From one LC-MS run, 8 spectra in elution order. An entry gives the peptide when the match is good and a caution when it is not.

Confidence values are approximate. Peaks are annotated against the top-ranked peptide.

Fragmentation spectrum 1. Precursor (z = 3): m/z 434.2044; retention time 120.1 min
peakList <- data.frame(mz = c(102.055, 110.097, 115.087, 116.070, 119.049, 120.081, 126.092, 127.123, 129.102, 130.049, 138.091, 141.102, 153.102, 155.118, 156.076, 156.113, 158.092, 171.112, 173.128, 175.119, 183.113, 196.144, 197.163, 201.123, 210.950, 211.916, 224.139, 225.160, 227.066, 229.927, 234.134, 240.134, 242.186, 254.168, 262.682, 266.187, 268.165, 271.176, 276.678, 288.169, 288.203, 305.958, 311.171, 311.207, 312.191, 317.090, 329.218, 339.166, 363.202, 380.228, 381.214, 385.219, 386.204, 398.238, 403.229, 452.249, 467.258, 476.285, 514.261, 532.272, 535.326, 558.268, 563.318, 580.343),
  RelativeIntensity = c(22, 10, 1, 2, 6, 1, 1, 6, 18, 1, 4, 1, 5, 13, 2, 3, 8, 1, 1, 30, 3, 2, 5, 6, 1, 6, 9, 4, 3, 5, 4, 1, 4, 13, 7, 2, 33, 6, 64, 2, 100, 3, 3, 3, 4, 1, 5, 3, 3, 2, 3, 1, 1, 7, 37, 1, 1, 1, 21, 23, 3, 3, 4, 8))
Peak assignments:
288.20	y(2)
403.23	y(3)
175.12	y(1)
532.27	y(4)
102.06	E immonium
514.26	y(4)-H2O
158.09	y(1)-NH3
201.12	internal LS
271.18	y(2)-NH3
329.22	b(3)
225.16	b(2)-NH3
312.19	b(3)-NH3
242.19	b(2)
183.11	internal LS-H2O
558.27	b(5)-H3PO4
311.21	b(3)-H2O
386.20	y(3)-NH3
385.22	y(3)-H2O
173.13	internal LS-CO
ID: KLSC(+57.02)S(+79.97)LEDLR 95%

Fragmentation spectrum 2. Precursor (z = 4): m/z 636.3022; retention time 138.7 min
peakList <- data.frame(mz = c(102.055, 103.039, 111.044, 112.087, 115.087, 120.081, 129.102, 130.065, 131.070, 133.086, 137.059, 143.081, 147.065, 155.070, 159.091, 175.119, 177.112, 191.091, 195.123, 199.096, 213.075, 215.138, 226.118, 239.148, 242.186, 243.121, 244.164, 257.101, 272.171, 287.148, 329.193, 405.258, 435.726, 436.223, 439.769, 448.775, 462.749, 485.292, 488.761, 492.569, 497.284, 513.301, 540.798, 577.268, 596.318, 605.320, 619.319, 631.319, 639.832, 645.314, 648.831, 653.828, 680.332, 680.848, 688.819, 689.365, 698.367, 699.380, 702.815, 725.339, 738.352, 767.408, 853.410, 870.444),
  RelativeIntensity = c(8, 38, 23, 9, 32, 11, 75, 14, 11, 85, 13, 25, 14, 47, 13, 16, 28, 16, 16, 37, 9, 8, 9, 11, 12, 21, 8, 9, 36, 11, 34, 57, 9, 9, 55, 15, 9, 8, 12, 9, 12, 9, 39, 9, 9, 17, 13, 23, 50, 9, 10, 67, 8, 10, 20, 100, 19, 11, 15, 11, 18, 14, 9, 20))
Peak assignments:
405.26	y(7)²⁺
439.77	y(8)-H3PO4²⁺
540.80	y(10)-H3PO4²⁺
329.19	y(3)
115.09	a(2)
143.08	b(2)
688.82	y(12)-H3PO4²⁺
870.44	b(8)
738.35	y(13)-H3PO4²⁺
605.32	y(11)-H3PO4²⁺
175.12	y(1)
159.09	W immonium
497.28	y(9)-H3PO4²⁺
488.76	y(8)²⁺
699.38	b(6)
853.41	b(8)-NH3
112.09	R-NH3 immonium
435.73	b(8)²⁺
513.30	b(5)
485.29	y(4)
102.06	E immonium
ID: AALKEWNGVVS(+79.97)ESDS(+79.97)PVKRPGR 98%

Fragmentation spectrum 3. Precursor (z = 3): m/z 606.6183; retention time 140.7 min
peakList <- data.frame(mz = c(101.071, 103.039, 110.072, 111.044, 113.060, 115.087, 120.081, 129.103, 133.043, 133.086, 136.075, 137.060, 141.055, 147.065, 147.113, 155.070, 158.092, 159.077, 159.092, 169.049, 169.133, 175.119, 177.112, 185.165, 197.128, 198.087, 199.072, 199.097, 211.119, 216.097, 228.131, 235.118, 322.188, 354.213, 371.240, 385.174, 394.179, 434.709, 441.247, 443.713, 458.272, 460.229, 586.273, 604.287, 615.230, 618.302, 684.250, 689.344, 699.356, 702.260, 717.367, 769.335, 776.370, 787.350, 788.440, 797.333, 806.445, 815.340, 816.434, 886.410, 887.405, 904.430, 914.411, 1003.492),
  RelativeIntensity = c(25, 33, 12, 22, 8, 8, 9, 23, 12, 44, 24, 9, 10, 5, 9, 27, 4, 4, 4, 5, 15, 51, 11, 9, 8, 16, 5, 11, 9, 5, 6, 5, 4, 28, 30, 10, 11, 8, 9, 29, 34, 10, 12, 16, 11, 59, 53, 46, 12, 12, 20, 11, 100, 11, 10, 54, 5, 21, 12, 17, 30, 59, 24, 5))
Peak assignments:
776.37	y(7)
618.30	y(5)
904.43	y(8)
797.33	b(7)-H2O
684.25	b(6)-H2O
175.12	y(1)
689.34	y(6)
458.27	y(4)
371.24	y(3)
887.41	y(8)-NH3
443.71	y(8)-H2O²⁺
354.21	y(3)-NH3
101.07	Q immonium
914.41	b(8)
136.08	Y immonium
815.34	b(7)
717.37	b(7)-H3PO4
198.09	internal QS-H2O
604.29	b(6)-H3PO4
169.13	internal PV-CO
816.43	b(8)-H3PO4
133.04	C(cam) immonium
702.26	b(6)
787.35	a(7)
615.23	b(5)
460.23	b(4)-H3PO4
211.12	b(2)-NH3
441.25	y(4)-NH3
197.13	internal PV
216.10	internal QS
1003.49	y(9)
159.08	internal SA
158.09	y(1)-NH3
ID: ARS(+79.97)YGSLVQSAC(+57.02)SPVR 99%

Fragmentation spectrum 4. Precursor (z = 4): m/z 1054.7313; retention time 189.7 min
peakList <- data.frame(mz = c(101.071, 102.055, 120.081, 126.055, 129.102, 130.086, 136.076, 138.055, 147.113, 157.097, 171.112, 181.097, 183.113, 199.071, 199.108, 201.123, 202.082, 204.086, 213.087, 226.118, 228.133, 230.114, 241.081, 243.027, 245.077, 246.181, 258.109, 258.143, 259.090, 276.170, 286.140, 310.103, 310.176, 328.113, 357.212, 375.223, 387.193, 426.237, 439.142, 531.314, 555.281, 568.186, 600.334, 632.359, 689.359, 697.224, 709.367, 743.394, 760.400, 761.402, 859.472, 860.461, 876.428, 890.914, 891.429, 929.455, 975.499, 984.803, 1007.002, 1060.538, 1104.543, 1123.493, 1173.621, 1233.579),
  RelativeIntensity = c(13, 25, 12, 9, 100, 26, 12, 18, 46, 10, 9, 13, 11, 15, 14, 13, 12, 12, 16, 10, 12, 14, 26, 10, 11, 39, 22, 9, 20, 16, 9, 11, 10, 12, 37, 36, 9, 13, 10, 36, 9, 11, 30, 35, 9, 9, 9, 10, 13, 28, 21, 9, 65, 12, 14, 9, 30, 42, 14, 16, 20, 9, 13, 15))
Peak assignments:
129.10	y(1)-H2O
876.43	y(8)
147.11	y(1)
246.18	y(2)
357.21	y(3)-H2O
375.22	y(3)
531.31	y(5)
632.36	y(6)
975.50	y(9)
761.40	y(7)
130.09	y(1)-NH3
241.08	internal EE-H2O
102.06	E immonium
258.11	internal QE
859.47	b(8)
1104.54	y(10)
259.09	internal EE
276.17	b(2)
1060.54	b(10)
1233.58	y(11)
199.11	internal PT
230.11	internal TQ
1173.62	b(11)
426.24	internal PTVQ
201.12	internal TV
181.10	internal PT-H2O
101.07	Q immonium
760.40	b(7)
202.08	internal SN
120.08	F immonium
228.13	internal VQ
183.11	internal TV-H2O
245.08	internal DE
743.39	y(7)-H2O
157.10	internal GV
171.11	internal AV
286.14	internal GVE
258.14	internal AVS
689.36	b(6)
ID: FKVQGEAVSNIQENTQT(+79.97)PTVQEESEEEEVDETGVEVK 50% / FKVQGEAVSNIQENTQTPTVQEES(+79.97)EEEEVDETGVEVK 15% / FKVQGEAVSNIQENT(+79.97)QTPTVQEESEEEEVDETGVEVK 15% / FKVQGEAVSNIQENTQTPT(+79.97)VQEESEEEEVDETGVEVK 10%
Too few site-determining ions to place the modification firmly.

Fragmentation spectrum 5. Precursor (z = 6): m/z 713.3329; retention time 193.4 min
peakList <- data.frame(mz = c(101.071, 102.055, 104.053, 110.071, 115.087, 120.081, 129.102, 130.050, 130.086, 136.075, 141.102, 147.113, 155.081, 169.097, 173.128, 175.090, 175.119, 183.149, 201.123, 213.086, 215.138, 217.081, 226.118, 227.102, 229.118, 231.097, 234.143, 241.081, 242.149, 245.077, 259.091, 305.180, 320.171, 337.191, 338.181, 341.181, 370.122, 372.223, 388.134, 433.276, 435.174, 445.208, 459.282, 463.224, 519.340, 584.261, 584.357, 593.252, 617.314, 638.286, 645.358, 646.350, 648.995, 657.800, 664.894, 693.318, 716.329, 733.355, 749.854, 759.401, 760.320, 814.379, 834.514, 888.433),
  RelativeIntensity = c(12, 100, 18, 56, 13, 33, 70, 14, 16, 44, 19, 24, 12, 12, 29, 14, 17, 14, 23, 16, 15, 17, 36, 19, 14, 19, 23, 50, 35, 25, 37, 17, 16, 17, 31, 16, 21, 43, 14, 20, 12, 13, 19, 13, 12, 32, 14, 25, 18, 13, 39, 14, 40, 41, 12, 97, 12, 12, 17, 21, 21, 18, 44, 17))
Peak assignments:
102.06	E immonium
693.32	b(12)²⁺
129.10	y(1)-H2O
110.07	H immonium
657.80	b(11)²⁺
645.36	y(6)
120.08	F immonium
584.26	b(10)²⁺
338.18	b(3)
173.13	a(2)
147.11	y(1)
234.14	y(2)
201.12	b(2)
759.40	y(7)
370.12	internal EEE-H2O
760.32	y(13)²⁺
433.28	y(4)
104.05	M immonium
814.38	b(14)²⁺
888.43	y(8)
305.18	y(3)
749.85	b(13)²⁺
130.09	y(1)-NH3
341.18	internal PDK
320.17	b(3)-H2O
388.13	internal EEE
445.21	internal PEFA
638.29	y(11)²⁺
435.17	internal PRT(+79.97)
ID: SIHSFMTHPEFAIEEELPRT(+79.97)PLLDEEEEENPDKASK 90%

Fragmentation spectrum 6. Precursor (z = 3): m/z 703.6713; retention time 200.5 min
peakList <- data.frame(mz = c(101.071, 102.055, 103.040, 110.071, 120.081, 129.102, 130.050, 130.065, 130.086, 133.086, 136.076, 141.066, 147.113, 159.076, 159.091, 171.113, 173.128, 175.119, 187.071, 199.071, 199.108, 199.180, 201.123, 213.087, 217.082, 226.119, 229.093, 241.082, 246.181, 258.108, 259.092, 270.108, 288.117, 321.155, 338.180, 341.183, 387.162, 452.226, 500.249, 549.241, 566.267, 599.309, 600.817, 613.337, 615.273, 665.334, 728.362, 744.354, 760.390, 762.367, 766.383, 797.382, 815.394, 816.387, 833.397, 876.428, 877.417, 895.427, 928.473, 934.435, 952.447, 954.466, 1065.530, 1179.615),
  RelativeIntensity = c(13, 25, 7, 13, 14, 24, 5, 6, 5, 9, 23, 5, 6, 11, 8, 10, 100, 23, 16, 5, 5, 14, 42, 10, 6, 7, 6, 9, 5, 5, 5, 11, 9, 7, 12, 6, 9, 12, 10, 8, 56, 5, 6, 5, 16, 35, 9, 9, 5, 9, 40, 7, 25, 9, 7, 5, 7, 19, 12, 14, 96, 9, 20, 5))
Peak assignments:
173.13	a(2)
952.45	y(8)
566.27	y(4)
201.12	b(2)
766.38	y(6)
665.33	y(5)
102.06	E immonium
136.08	Y immonium
175.12	y(1)
1065.53	y(9)
895.43	y(7)
187.07	internal GE
934.44	y(8)-H2O
338.18	y(2)
452.23	y(3)
159.08	internal GE-CO
270.11	internal GET-H2O
171.11	internal IG
288.12	internal GET
762.37	b(7)-H3PO4
549.24	y(4)-NH3
321.16	y(2)-NH3
877.42	y(7)-H2O
833.40	b(8)-H3PO4
217.08	internal DT
229.09	internal NN
199.07	internal DT-H2O
ID: TVLDTS(+79.97)YALIGETVNNYR 65% / TVLDT(+79.97)SYALIGETVNNYR 35%
Too few site-determining ions to place the modification firmly.

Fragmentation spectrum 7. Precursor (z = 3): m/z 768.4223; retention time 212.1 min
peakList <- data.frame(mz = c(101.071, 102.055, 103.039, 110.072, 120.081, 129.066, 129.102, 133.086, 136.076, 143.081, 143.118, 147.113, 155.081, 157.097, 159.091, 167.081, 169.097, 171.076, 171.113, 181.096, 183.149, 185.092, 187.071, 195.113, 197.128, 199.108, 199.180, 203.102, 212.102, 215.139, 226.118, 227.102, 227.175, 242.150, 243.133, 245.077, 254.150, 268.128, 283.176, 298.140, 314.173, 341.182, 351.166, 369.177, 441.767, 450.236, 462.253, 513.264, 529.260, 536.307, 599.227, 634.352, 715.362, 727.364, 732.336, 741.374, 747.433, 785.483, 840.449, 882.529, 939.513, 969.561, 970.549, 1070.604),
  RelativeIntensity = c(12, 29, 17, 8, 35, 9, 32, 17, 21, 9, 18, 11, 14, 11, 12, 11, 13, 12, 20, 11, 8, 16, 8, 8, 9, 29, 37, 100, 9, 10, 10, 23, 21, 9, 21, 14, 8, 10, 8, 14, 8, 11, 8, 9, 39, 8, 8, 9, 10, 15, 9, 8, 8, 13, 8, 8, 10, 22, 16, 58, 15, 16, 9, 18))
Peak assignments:
882.53	y(8)
441.77	y(8)²⁺
199.18	a(2)
129.10	y(1)-H2O
227.18	b(2)
1070.60	y(10)
969.56	y(9)
536.31	internal PPLLD
147.11	y(1)
732.34	b(7)-H2O
462.25	y(4)
ID: LIASS(+79.97)PTLISGITSPPLLDSIK 60% / LIAS(+79.97)SPTLISGITSPPLLDSIK 15% / LIASSPTLIS(+79.97)GITSPPLLDSIK 10% / other 15%
Too few site-determining ions to place the modification firmly.

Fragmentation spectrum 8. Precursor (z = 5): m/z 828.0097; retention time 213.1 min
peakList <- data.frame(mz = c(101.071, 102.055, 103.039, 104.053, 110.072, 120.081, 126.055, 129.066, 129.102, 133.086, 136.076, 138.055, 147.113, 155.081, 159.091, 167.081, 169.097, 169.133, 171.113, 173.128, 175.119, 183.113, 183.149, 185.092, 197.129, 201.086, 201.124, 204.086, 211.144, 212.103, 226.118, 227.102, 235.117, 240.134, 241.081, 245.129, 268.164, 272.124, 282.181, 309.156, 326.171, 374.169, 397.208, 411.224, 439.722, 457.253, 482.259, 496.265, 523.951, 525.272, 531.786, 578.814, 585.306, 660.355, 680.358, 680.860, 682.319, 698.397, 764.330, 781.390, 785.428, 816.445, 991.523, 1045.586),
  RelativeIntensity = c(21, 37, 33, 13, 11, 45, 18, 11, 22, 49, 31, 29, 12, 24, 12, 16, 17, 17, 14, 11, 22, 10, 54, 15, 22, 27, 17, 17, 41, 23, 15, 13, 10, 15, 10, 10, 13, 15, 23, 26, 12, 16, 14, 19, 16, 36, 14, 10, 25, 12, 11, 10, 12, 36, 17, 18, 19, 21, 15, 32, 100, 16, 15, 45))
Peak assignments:
785.43	y(14)²⁺
1045.59	y(9)
120.08	F immonium
102.06	E immonium
457.25	y(4)
309.16	internal PPN
523.95	y(14)³⁺
282.18	internal PLA
175.12	y(1)
101.07	Q immonium
698.40	y(6)
682.32	internal PPNPFE
411.22	internal PLAE
680.86	y(12)²⁺+i
680.36	y(12)²⁺
374.17	internal PFE
764.33	b(7)-H3PO4
272.12	internal AEA
397.21	internal PLAD
482.26	internal PLAEA
104.05	M immonium
326.17	internal EVP
585.31	y(5)
110.07	H immonium
578.81	y(10)-NH3²⁺
ID: S(+79.97)DSMTFLGC(+57.02)IPPNPFEVPLAEAIPLADQPHLLQPNAR 40% / SDS(+79.97)MTFLGC(+57.02)IPPNPFEVPLAEAIPLADQPHLLQPNAR 10% / SDSMT(+79.97)FLGC(+57.02)IPPNPFEVPLAEAIPLADQPHLLQPNAR 10% / other 40%
Too few site-determining ions to place the modification firmly.

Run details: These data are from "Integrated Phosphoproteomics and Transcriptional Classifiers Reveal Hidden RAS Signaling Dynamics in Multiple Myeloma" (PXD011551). Sample from Homo sapiens. Recorded for this sample: health: multiple myeloma; strain: AMO-1; extract: phosphopeptide enrichment (Fe3+-IMAC). Proteolysis was carried out with trypsin. Mass spectrometer: Q Exactive Plus. Fragmentation method: HCD.